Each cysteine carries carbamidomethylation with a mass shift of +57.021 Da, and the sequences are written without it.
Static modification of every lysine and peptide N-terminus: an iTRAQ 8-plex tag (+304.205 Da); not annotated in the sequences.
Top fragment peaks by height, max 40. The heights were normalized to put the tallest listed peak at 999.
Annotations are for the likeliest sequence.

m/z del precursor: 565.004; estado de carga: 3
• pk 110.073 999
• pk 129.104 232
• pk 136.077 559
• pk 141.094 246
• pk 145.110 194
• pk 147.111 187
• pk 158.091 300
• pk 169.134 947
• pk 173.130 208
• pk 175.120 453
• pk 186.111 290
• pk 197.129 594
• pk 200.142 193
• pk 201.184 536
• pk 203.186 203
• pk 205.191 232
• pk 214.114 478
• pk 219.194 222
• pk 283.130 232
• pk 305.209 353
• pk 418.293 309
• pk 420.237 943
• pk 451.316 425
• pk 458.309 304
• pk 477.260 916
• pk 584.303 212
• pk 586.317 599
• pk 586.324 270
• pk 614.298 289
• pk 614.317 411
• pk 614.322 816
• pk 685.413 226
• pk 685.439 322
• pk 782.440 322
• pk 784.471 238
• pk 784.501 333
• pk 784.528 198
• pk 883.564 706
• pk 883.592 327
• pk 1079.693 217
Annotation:
y1 175.120
y4 458.309
y6 685.439
y7 784.501
y8 883.564
y10 1079.693
b1 420.237
b2 477.260
b3 614.322
y1-NH3 158.091
a3 586.324
internal PV-CO 169.134
internal PV 197.129
H immonium 110.073
Putative IDs:
#1 DGHPVVVNILIGR	0.99
Elemental formula: C69[13C]7H129N22[15N]O20; Matched intensity: 51%; Bonds covered: 8 of 12; Source protein: 2-hydroxyacyl-CoA lyase 2 (ILVBL, A0ABI7ZVR3); Residues: 670-682; Species: Felis catus; Neutral mass: 1691.990 Da

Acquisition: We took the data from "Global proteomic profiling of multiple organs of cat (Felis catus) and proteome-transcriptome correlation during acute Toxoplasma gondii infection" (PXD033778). Sampled organism(s): Felis catus. Conditions of this sample: time: 7 days post-infection. Protease for the digest: trypsin. Instrument used: TripleTOF 5600.